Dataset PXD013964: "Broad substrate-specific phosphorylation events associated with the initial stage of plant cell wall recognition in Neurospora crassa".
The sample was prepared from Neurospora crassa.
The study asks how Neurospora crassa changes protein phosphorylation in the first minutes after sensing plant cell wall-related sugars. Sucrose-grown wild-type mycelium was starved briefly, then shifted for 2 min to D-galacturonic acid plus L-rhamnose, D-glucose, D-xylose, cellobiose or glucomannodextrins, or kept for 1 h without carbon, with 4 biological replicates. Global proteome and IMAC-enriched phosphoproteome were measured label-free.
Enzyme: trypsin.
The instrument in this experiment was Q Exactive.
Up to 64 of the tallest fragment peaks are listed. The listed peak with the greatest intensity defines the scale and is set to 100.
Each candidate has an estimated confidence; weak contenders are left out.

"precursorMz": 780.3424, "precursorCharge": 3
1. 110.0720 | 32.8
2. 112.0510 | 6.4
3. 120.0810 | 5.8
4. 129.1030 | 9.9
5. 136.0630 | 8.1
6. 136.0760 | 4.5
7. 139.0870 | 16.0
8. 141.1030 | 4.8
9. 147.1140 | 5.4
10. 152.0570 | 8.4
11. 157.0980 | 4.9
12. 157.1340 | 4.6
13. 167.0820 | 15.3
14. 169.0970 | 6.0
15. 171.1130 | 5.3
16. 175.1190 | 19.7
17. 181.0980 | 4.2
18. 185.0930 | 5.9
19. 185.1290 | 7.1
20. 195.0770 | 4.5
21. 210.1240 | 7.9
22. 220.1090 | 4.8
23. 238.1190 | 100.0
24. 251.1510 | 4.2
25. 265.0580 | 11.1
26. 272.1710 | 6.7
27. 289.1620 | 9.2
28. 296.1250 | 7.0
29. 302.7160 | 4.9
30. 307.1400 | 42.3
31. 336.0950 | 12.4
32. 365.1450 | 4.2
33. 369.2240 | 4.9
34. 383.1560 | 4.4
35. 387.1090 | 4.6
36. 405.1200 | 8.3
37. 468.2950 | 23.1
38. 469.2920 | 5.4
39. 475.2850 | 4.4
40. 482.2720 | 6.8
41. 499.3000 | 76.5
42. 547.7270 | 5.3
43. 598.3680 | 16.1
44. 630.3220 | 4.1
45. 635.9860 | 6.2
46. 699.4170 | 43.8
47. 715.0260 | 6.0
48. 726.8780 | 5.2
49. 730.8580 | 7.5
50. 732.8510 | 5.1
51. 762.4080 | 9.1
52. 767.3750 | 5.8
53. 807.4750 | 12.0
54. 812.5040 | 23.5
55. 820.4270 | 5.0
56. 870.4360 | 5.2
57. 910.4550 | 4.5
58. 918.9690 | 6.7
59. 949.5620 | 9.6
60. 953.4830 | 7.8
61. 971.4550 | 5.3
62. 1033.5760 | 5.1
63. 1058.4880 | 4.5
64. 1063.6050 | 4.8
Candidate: S[Phospho]PAS[Phospho]PTDASSNTNHLTVPIGGR (secure)
Mods: phosphorylation on S1 and phosphorylation on S4
Molecular formula: C90H149N29O40P2
Theoretical neutral mass: 2337.9992 Da
Precursor error: +2.6 ppm
Share of listed intensity explained: 61%
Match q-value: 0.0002
Organism: Neurospora crassa
Order not shown by the fragments: S1-P2, T6-D7, S9-T12, P18-I19
Annotated peaks: y1 = 175.1190, y3 = 289.1620, y5 = 499.3000, y6 = 598.3680, y7 = 699.4170, y8 = 812.5040, y9 = 949.5620, y9++ = 475.2850, y10 = 1063.6050, y14++ = 726.8780, y15++ = 762.4080, y17++ = 870.4360, y18++ = 918.9690, b2 = 265.0580, b3 = 336.0950, y5-NH3 = 482.2720, y18-NH3++ = 910.4550, y19-H3PO4++ = 953.4830, b2-H3PO4 = 167.0820, b3-H3PO4 = 238.1190, b4-H3PO4 = 405.1200, internal PA-CO = 141.1030, internal PA = 169.0970, internal IG = 171.1130, internal HL = 251.1510, imm(H) = 110.0720